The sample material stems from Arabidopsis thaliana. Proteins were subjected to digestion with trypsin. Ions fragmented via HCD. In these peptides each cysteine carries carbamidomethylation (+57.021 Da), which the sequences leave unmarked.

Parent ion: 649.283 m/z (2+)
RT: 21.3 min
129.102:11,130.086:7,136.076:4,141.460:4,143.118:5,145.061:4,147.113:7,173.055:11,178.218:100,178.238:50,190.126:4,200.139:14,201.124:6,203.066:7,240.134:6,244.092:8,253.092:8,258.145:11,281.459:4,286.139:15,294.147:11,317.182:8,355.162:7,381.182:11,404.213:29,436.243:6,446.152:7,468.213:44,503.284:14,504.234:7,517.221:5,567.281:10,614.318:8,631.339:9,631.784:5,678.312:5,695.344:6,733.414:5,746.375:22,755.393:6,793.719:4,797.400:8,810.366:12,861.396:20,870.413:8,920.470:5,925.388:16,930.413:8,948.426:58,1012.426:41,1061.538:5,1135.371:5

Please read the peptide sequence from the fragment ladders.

The precursor is at m/z 649.283, its charge is 2+, and its neutral mass is 1296.551 Da.

Here is the y series, read from the C-terminus and starting from water plus a proton (19.018):
y1 147.113: +128.095 = K
y2 294.147: +147.034 = M(+15.99)
y3 381.182: +87.035 = S
y4 468.213: +87.031 = S
y5 567.281: +99.068 = V
y6 695.344: +128.063 = Q
y7 810.366: +115.022 = D
y8 925.388: +115.022 = D
y9 1012.426: +87.038 = S
Last y -> MH+ (whole peptide): 285.13 = a gap that could be E + R, or V + W

From a start of one proton (1.007), the b ions read from the N-terminal end:
b2 173.055: +172.048 = a gap that could be D + G
b3 286.139: +113.084 = L/I

So far the sequence reads (172.048 Da)LSDDQVSSM(ox)K, with masses in place of the unread parts. Mass does not tell L from I, so L stands for either.

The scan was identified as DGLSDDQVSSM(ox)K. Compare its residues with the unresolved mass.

Gap 172.048 -> DG (172.048)
Total: 1296.550 Da calculated, 1296.551 Da from the precursor.

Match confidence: almost certain, 99%
Fragment assignments: 129.102 is y1-18, 130.086 is y1-17, 145.061 is a2, 147.113 is y1, 173.055 is b2, 258.145 is a3, 286.139 is b3, 294.147 is y2, 317.182 is y3-64, 355.162 is b4-18, 381.182 is y3, 404.213 is y4-64, 446.152 is int SDDQ, 468.213 is y4, 503.284 is y5-64, 567.281 is y5, 631.339 is y6-64, 678.312 is y6-17, 695.344 is y6, 810.366 is y7, 861.396 is y8-64, 925.388 is y8, 948.426 is y9-64, 1012.426 is y9